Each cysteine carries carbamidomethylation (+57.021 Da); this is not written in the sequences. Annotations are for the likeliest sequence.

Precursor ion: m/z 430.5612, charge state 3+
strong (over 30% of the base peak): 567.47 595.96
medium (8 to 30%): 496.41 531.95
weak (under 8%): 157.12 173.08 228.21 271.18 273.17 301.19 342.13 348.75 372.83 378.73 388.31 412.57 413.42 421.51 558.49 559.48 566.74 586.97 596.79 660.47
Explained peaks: 388.31 (y6^2+) | 496.41 (y8^2+) | 531.95 (y9^2+) | 567.47 (y10^2+) | 378.73 (y10^3+) | 595.96 (y11^2+) | 228.21 (b3) | 586.97 (y11-H2O^2+)
Likeliest peptide: VGAASETELKER
Confidence in the match: 0.99
Molecular formula: C53H92N16O21
Calculated mass: 1288.6623 Da
Error: -0.4 ppm
Share of listed intensity explained: 85%
Stretches of unproven order: S5-E6, T7-R12

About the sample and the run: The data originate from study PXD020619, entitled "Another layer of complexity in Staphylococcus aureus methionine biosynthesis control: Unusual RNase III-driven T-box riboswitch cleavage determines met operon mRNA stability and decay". The sample analysed here came from Staphylococcus aureus subsp. aureus str. Newman. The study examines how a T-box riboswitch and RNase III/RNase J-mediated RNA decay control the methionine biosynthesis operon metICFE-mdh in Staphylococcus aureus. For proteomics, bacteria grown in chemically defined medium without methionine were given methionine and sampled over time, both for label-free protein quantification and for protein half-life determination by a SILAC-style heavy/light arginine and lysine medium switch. The sample: strain: Newman; material: cells; medium: chemically defined medium without methionine; treatment: methionine addition after methionine deprivation; dose: 10 mM methionine. Digestion enzyme: trypsin. MS2 resolution: low (0.5 m/z tolerance).